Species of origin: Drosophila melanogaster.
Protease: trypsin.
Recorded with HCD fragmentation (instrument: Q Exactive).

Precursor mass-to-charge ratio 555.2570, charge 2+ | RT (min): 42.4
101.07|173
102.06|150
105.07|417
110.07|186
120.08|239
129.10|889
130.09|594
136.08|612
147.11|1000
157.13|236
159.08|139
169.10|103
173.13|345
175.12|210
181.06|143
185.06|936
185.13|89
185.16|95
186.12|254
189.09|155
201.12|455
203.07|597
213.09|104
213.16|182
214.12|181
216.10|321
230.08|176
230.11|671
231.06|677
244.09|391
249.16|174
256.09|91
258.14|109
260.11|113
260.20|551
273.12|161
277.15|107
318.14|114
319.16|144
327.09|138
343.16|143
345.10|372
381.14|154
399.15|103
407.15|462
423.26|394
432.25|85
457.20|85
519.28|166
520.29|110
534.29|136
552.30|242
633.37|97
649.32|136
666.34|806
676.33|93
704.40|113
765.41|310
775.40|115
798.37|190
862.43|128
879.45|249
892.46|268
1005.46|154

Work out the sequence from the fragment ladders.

A precursor at m/z 555.2570 with charge 2+ means a neutral mass of 1108.499 Da.

The y ions, taken from the C-terminus, build up from water plus a proton (19.018):
y1 147.11: +128.09 = K
y2 260.20: +113.09 = L/I
y3 423.26: +163.06 = Y
y4 552.30: +129.04 = E
y5 666.34: +114.04 = N
y6 765.41: +99.07 = V
y7 879.45: +114.04 = N
Intact peptide (MH+) less the final y ion: 230.06 = possibly D + D

b ladder as read from the N-terminus, with a proton (1.007) as the base:
b2 231.06: +230.05 = possibly D + D
b3 345.10: +114.04 = N

Together the steps give (230.05 Da)NVNEYLK, with each open stretch written as its mass. L is written for L/I.

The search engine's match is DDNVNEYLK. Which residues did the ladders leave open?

230.05 = DD (calculated 230.054)
Whole peptide: calculated 1108.504 Da, measured 1108.499.

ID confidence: very high, 99%
Peak annotations: {"y1": 147.11, "y1-H2O": 129.10, "y5": 666.34, "b2": 231.06, "imm. Y": 136.08, "a2": 203.07, "y1-NH3": 130.09, "y2": 260.20, "internal NEY": 407.15, "y3": 423.26, "b3": 345.10, "y6": 765.41, "y7": 879.45, "y4": 552.30, "imm. E": 102.06, "internal VNE": 343.16, "b3-H2O": 327.09, "y4-H2O": 534.29, "y5-NH3": 649.32, "y7-NH3": 862.43, "internal NVNE": 457.20}